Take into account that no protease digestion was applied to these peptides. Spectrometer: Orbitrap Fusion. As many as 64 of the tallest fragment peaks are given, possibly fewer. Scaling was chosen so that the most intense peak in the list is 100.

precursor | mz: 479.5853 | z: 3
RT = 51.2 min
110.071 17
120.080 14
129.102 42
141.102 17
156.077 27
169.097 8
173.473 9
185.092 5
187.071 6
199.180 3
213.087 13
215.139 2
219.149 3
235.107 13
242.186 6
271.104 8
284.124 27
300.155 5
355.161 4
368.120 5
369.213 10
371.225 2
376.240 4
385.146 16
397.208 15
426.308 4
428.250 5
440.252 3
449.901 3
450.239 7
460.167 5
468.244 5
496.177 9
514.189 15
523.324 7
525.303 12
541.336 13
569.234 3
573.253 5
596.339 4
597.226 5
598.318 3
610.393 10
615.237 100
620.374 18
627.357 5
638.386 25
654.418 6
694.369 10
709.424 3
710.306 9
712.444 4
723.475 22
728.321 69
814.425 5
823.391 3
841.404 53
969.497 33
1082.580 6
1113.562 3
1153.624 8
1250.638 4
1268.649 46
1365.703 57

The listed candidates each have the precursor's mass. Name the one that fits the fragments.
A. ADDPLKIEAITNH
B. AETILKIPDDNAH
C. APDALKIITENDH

C, which is APDALKIITENDH. The b and y ions that match come to 3 for A, 2 for B and 18 for C.

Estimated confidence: 99%
Peaks accounted for:
  110.071 Imm-H
  141.102 a2
  156.077 y1
  169.097 b2
  185.092 int(PD-CO)
  187.071 int(DA)
  213.087 int(PD)
  215.139 int(IT)
  242.186 int(LK)
  271.104 y2
  284.124 b3
  300.155 int(DAL)
  355.161 b4
  368.120 y3-NH3
  385.146 y3
  397.208 int(PDAL)
  426.308 int(ALKI)
  428.250 int(DALK)
  440.252 a5
  450.239 b5-H2O
  460.167 int(TEND)
  468.244 b5
  496.177 y4-H2O
  514.189 y4
  525.303 int(PDALK)
  596.339 b6
  597.226 y5-H2O
  615.237 y5
  638.386 int(PDALKI)
  709.424 b7
  710.306 y6-H2O
  728.321 y6
  823.391 y7-H2O
  841.404 y7
  969.497 y8
  1082.580 y9
  1153.624 y10
  1250.638 y11-H2O
  1268.649 y11
  1365.703 y12